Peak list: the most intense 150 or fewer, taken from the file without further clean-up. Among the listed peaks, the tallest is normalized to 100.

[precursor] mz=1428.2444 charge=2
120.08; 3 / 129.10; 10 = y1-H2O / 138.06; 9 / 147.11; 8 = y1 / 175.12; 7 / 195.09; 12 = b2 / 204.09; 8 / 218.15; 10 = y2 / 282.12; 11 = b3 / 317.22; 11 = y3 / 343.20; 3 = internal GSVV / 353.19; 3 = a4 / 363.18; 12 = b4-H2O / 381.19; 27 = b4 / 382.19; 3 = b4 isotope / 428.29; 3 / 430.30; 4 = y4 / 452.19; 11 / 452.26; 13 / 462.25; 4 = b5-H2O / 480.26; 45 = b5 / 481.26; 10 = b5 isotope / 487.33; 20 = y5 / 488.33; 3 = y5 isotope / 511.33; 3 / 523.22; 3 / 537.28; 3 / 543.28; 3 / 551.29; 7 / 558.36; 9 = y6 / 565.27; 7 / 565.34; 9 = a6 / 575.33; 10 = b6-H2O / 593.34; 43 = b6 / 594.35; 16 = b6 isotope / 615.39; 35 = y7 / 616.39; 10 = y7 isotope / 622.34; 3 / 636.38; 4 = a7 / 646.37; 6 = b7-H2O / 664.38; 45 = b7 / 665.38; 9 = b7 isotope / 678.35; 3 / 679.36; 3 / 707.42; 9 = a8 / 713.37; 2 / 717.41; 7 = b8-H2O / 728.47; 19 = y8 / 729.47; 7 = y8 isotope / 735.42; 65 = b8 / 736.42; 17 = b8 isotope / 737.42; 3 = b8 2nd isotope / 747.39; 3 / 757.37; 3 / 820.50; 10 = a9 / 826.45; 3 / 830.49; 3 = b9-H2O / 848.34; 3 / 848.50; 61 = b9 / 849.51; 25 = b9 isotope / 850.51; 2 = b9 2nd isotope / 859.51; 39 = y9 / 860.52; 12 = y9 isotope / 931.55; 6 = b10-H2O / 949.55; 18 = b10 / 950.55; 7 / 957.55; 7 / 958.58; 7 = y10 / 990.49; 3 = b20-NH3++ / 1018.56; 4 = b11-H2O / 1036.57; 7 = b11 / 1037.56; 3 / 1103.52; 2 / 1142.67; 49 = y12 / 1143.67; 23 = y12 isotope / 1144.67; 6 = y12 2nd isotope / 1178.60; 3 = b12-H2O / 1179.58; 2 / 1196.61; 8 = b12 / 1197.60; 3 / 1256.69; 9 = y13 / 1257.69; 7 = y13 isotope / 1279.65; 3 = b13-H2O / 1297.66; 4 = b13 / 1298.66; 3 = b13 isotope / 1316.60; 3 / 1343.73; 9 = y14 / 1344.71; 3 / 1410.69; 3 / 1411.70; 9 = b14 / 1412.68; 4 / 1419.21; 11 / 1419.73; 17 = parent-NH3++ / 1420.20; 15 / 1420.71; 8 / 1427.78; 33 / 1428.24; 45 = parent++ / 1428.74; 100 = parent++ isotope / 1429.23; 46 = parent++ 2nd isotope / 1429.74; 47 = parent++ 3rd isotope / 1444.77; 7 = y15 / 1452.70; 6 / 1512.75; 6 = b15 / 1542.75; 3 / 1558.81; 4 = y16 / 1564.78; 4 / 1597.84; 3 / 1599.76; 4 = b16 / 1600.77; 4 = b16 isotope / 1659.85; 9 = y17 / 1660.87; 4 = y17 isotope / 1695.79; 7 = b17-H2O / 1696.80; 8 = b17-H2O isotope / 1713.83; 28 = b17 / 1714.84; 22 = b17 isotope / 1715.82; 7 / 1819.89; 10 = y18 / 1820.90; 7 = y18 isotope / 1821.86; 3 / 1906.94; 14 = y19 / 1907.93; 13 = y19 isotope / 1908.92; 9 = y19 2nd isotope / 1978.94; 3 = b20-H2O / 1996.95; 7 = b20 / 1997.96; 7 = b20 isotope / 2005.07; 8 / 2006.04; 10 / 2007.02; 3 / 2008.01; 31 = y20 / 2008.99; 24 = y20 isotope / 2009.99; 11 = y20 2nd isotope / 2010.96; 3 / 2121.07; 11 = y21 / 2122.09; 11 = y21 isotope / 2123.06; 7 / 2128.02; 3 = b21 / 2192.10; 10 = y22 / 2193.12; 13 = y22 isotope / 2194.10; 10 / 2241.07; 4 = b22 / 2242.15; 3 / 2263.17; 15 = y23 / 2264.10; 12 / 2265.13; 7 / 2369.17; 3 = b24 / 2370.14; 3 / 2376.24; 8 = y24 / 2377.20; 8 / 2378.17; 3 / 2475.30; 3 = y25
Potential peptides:
#1 HGSVVIAAITSC[Carbamidomethyl]TNTSNPSVMLGAGLVAK (confidence 0.99)
PTMs: carbamidomethylation on C12
Precursor mass error: +2.2 ppm
Intensity explained: 82%
Cleavages seen: 26 of 28
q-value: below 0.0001
Observed mass: 2854.474 Da
Stretches of unproven order: H1-G2, P18-S19

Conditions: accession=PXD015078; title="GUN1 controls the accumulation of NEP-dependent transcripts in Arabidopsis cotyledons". Sampled organism(s): Arabidopsis thaliana. Sample conditions: strain: Col-0; genotype: wild type; material: seedlings (cotyledons); treatment: lincomycin; time: 6 days after sowing; extract: soluble protein fraction. Protein digestion was performed with trypsin. Analysis was carried out on Q Exactive.